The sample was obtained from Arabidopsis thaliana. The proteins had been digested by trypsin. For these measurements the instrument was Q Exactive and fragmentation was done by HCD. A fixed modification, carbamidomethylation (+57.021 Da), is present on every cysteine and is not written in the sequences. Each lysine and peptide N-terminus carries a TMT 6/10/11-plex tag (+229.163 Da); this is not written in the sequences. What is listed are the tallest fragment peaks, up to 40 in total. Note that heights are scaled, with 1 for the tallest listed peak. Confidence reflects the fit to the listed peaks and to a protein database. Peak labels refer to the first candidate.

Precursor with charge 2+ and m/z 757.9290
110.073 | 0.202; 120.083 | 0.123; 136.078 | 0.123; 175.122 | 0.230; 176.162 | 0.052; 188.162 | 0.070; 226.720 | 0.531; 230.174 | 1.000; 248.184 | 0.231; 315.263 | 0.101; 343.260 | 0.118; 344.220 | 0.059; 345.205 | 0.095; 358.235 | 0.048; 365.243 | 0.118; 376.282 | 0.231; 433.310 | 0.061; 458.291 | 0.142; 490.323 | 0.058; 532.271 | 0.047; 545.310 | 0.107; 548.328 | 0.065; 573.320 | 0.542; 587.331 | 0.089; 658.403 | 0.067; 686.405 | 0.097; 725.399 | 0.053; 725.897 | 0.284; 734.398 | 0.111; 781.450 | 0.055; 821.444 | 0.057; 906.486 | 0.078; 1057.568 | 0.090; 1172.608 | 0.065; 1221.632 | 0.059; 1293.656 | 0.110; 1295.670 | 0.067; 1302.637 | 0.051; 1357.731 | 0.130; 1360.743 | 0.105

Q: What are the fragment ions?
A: 376.28 y1, 490.32 y2, 781.45 y5, 1057.57 y7, 1172.61 y8, 343.26 b1, 458.29 b2, 587.33 b3, 734.40 b4, 821.44 b5, 315.26 a1, 120.08 imm F, 230.17 whole tag

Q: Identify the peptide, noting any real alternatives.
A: IDEFSGFNK (0.99)

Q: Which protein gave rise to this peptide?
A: Indole-3-acetaldehyde oxidase (AAO1, Q7G193), residues 1008 to 1016 (shared; other genes: 4).